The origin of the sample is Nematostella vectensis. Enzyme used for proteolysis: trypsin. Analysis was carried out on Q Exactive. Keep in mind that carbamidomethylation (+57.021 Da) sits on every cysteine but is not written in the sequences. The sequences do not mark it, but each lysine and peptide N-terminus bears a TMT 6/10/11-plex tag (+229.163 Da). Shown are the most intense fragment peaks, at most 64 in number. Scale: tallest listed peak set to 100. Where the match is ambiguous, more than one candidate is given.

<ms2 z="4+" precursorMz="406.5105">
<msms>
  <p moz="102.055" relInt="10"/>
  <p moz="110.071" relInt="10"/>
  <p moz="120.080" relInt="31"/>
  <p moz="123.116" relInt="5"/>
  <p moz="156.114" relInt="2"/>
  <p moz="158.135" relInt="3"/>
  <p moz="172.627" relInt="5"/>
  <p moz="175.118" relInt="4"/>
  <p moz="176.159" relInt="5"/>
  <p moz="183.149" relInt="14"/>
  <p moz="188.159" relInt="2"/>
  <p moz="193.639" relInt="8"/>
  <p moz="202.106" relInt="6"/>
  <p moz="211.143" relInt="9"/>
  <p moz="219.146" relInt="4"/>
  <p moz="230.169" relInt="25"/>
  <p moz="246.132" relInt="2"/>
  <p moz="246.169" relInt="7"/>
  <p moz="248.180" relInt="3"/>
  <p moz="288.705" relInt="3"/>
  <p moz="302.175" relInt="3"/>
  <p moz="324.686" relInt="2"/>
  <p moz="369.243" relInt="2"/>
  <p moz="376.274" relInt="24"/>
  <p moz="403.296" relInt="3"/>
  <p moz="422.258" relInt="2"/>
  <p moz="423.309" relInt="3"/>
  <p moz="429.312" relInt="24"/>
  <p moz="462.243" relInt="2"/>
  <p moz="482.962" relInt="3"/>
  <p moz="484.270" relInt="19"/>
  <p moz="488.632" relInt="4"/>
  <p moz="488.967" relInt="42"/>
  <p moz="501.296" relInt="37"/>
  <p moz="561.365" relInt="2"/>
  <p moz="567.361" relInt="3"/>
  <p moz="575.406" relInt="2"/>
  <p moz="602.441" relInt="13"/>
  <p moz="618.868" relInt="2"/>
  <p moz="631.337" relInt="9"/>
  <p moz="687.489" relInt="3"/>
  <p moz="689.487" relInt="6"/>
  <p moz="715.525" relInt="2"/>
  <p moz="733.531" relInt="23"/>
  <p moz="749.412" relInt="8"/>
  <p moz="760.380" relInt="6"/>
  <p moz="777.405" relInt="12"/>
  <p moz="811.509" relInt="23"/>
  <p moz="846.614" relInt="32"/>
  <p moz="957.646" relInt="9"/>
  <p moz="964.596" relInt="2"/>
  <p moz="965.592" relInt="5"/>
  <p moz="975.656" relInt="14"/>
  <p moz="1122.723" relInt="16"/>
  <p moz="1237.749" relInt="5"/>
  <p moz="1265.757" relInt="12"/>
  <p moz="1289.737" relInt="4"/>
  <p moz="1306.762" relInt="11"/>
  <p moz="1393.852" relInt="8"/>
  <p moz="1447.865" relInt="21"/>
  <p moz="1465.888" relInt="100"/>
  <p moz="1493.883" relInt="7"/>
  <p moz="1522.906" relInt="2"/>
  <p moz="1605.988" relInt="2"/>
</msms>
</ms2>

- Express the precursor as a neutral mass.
  (m/z − 1.00728) × 4 = 1622.013 Da.

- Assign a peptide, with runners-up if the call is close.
  RDFELKK
How sure: 99%
Other candidates: none in contention

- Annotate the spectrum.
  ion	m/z
imm E	102.055
imm F	120.080
b1 2+	193.639
tag ion	230.169
b3 2+	324.686
y1	376.274
b2-NH3	484.270
b2	501.296
b3-NH3	631.337
y2	733.531
a4	749.412
b4-NH3	760.380
b4	777.405
y3	846.614
y4-H2O	957.646
y4	975.656
y5	1122.723
y6	1237.749

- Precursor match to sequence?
  The calculated m/z is 406.5104, so the error is +0.3 ppm.

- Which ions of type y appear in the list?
  y1, y2, y3, y4, y5 and y6.

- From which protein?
  Band 7 domain-containing protein (NEMVEDRAFT_v1g160746, A7RMZ4), residues 216 to 222.

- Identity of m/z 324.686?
  For m/z 324.686, the assignment is b3 2+: the first 3 residues (RDF), charge 2+.